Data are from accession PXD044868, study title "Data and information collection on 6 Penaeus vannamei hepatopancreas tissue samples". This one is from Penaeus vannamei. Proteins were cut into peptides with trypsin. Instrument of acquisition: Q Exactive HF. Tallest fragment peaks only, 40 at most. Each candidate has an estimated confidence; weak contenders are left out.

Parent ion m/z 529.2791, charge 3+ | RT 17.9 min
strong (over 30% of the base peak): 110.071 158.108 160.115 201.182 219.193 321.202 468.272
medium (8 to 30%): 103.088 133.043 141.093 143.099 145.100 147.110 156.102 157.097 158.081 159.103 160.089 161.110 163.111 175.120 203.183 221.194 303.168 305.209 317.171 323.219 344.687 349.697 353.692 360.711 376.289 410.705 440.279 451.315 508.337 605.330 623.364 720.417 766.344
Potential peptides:
* [iTRAQ8plex]-YHTC[Carbamidomethyl]PDGK[iTRAQ8plex] [99%]
PTMs: an iTRAQ 8-plex tag on the N-terminus, carbamidomethylation on C4 and an iTRAQ 8-plex tag on K8 | Formula: C55[13C]14H108N18[15N]2O20S | Monoisotopic mass: 1584.8180 Da | Precursor error: -1.6 ppm | Share of listed intensity explained: 39% | Organism: Penaeus vannamei | Precursor neutral mass: 1584.815 Da | Order not fixed by the main ion series: none
Annotation: 110.07 is imm(H), 133.04 is imm(C(cam)), 303.17 is b2 2+, 305.21 is cleaved tag, 344.69 is b3-H2O 2+, 353.69 is b3 2+, 360.71 is y4 2+, 440.28 is a1, 451.32 is y1, 468.27 is b1, 508.34 is y2, 605.33 is b2, 623.36 is y3, 720.42 is y4